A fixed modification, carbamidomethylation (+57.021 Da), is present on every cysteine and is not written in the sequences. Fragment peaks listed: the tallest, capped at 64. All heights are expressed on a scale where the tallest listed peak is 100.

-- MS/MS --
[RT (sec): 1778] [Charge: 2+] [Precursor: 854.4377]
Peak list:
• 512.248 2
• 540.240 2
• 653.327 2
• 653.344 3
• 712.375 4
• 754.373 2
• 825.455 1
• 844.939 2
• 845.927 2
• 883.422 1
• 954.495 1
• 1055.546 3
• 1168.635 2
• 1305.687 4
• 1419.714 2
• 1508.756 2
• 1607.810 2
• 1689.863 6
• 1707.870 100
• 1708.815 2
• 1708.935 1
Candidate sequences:
* VTSDHLTQ(+0.98)LGLTEHR: 90%
Molecular formula: C72H118N22O26
Calculated monoisotopic mass: 1706.8588 Da
Mass error: +1.2 ppm
Intensity explained: 89%
Bonds covered: 6 of 14
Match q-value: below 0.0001
Precursor neutral mass: 1706.861 Da
Order taken from the database: V1-D4, G10-R15
Interpreted peaks: a5 512.248; b5 540.240; b6 653.327; y11 2+ 653.344; y6 712.375; b7 754.373; y7 825.455; prec-NH3 2+ 845.927; b8 883.422; y8 954.495; y9 1055.546; y10 1168.635; y11 1305.687; prec 1707.870

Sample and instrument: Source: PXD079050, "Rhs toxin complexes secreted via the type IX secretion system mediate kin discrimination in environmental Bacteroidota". Sampled organism(s): Chryseobacterium nematophagum. Proteolytic enzyme: trypsin. Instrument used: timsTOF HT.